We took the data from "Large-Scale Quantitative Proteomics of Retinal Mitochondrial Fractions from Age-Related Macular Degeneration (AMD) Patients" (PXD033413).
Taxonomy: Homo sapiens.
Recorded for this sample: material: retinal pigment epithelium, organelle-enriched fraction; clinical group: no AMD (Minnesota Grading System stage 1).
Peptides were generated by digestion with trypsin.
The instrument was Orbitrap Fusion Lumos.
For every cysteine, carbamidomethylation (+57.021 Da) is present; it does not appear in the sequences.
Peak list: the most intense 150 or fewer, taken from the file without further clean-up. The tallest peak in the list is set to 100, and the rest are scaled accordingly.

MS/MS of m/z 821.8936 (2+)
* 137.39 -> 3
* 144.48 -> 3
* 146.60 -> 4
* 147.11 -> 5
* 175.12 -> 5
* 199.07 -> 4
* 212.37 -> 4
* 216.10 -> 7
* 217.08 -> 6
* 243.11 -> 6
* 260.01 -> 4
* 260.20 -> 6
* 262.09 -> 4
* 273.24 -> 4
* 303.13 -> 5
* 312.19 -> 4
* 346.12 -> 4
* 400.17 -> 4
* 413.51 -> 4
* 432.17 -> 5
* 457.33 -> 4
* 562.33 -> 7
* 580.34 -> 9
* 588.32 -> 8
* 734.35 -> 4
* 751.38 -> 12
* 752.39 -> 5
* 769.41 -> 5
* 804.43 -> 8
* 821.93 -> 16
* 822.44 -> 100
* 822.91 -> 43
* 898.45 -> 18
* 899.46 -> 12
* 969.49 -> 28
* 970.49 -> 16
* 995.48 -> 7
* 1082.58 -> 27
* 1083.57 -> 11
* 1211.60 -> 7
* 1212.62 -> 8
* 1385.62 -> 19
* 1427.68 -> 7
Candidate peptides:
1. TNSEEIAFYNGNKR	0.99
Modifications: none
Theoretical neutral mass: 1641.7747 Da
Intensity explained: 38%
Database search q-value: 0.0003
Source protein: ATP-binding cassette sub-family D member 3 (ABCD3, P28288)
Taxon: Homo sapiens
Neutral mass: 1641.773 Da
Order not shown by the fragments: T1-N2, N10-K13
Explained peaks:
  175.12 y(1)
  588.32 y(5)
  751.38 y(6)
  898.45 y(7)
  969.49 y(8)
  1082.58 y(9)
  1211.60 y(10)
  1427.68 y(12)
  216.10 b(2)
  303.13 b(3)
  432.17 b(4)
  734.35 y(6)-NH3
  199.07 b(2)-NH3
  217.08 internal-SE
  346.12 internal-SEE
  752.39 y(6) iso1
  899.46 y(7) iso1
  970.49 y(8) iso1